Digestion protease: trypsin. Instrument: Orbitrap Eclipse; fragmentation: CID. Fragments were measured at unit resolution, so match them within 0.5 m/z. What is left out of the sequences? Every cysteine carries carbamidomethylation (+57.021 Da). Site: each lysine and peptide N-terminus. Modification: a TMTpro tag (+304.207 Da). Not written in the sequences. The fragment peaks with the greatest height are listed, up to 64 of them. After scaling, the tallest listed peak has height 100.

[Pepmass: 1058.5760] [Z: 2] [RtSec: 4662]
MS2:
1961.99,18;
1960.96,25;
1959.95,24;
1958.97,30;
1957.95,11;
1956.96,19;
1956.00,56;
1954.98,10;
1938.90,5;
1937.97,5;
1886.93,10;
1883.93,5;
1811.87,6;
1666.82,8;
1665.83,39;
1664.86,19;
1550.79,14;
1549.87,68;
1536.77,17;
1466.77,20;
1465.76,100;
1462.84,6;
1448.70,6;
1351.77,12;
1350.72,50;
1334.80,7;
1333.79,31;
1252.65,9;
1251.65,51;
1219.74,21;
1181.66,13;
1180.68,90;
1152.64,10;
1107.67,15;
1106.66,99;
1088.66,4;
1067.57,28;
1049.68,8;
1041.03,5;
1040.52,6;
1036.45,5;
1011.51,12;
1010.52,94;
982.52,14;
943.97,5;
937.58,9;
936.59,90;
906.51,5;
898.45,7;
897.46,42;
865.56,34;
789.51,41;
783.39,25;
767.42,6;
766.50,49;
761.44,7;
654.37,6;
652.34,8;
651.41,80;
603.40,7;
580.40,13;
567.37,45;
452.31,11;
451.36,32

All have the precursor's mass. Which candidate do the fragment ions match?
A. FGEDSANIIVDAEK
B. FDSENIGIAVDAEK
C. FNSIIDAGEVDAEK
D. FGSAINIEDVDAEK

B, sequence FDSENIGIAVDAEK.

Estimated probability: 0.99
Interpreted peaks: 451.36 = y1, 452.31 = b1, 567.37 = b2, 580.40 = y2, 651.41 = y3, 652.34 = y3 iso1, 654.37 = b3, 766.50 = y4, 767.42 = y4 iso1, 783.39 = b4, 865.56 = y5, 897.46 = b5, 898.45 = b5 iso1, 936.59 = y6, 937.58 = y6 iso1, 982.52 = a6, 1010.52 = b6, 1011.51 = b6 iso1, 1049.68 = y7, 1067.57 = b7, 1088.66 = y8-H2O, 1106.66 = y8, 1107.67 = y8 iso1, 1152.64 = a8, 1180.68 = b8, 1181.66 = b8 iso1, 1219.74 = y9, 1251.65 = b9, 1252.65 = b9 iso1, 1333.79 = y10, 1334.80 = y10 iso1, 1350.72 = b10, 1351.77 = b10 iso1, 1448.70 = b11-NH3, 1462.84 = y11, 1465.76 = b11, 1466.77 = b11 iso1, 1536.77 = b12, 1549.87 = y12, 1550.79 = y12 iso1, 1664.86 = y13, 1665.83 = b13, 1666.82 = b13 iso1